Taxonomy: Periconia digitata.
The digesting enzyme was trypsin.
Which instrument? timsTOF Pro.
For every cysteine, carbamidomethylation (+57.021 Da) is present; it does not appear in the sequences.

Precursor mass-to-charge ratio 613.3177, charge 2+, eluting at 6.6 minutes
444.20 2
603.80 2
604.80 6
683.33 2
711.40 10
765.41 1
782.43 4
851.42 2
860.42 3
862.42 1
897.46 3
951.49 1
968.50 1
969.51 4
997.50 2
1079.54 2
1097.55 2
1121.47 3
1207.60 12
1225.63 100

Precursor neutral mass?
1224.621 Da; that is (m/z − 1.00728) times 2.

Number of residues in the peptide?
Residues: 12.

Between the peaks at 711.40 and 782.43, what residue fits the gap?
The spacing of 71.03 matches alanine (A), whose residue mass is 71.04.

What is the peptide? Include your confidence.
KEADAPAPAVEK [firm, 99%]

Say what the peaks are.
711.40	y7
782.43	y8
897.46	y9
968.50	y10
1097.55	y11
444.20	b4
683.33	b7
851.42	b9
765.41	y8-17
604.80	parent-17^2
1225.63	parent

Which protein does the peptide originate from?
Histone H1 (PDIGIT_LOCUS11573, A0A9W4UM08), residues 174 to 185.